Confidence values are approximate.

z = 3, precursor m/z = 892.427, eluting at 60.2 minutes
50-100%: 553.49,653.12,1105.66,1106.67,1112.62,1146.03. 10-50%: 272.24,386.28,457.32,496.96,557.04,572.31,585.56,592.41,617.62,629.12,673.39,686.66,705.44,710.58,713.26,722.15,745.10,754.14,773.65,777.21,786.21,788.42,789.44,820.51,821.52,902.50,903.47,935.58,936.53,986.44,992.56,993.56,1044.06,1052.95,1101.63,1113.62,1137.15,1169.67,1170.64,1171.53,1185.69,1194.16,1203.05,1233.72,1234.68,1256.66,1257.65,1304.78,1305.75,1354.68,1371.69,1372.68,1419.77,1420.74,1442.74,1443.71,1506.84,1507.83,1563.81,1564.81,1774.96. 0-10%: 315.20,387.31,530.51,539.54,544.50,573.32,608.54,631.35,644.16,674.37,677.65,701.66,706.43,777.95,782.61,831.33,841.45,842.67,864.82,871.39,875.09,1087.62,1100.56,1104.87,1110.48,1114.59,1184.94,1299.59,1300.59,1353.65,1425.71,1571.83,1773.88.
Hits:
1. (+304.21)-GTELDDGIQADSGPINDTDANPR	0.99
Modifications: a TMTpro tag on the N-terminus
Formula: C103[13C]7H176N30[15N]2O45
Calculated mass: 2674.2643 Da
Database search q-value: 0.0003
Source protein: Caspase-7 (CASP7, P55210)
Taxon: Homo sapiens
Precursor neutral mass: 2674.259 Da
Explained peaks: y2 272.24, y3 386.28, y3 iso1 387.31, y4 457.32, b7++ 496.96, b8++ 553.49, y10++ 557.04, y5 572.31, y5 iso1 573.32, y11++ 585.56, b3 592.41, y12++ 629.12, y6 673.39, y6 iso1 674.37, y13++ 686.66, b11-H2O++ 701.66, b4 705.44, b4 iso1 706.43, b11++ 710.58, y14++ 722.15, b12-H2O++ 745.10, b12++ 754.14, b13-H2O++ 773.65, b13++ 782.61, y15++ 786.21, y7 788.42, y7 iso1 789.44, b5 820.51, b5 iso1 821.52, b14++ 831.33, y17++ 871.39, y8 902.50, y8 iso1 903.47, b6 935.58, b6 iso1 936.53, b7 992.56, b7 iso1 993.56, b18++ 1052.95, b8-H2O 1087.62, b8 1105.66, b8 iso1 1106.67, y10 1112.62, y10 iso1 1113.62, b20++ 1146.03, y11 1169.67, y11 iso1 1170.64, b21++ 1203.05, b9 1233.72, b9 iso1 1234.68, y12 1256.66, y12 iso1 1257.65, b10 1304.78, b10 iso1 1305.75, y13-H2O 1353.65, y13-NH3 1354.68, y13 1371.69, b11 1419.77, b11 iso1 1420.74, y14-NH3 1425.71, y14 1442.74, y14 iso1 1443.71, b12 1506.84, b12 iso1 1507.83, b13 1563.81, b15 1773.88

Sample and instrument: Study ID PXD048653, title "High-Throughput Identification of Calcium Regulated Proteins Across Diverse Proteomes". Sample from Homo sapiens. Digestion enzyme: trypsin. Recorded with CID fragmentation (instrument: Orbitrap Eclipse). Fragment masses are of low resolution, good to about 0.5 m/z.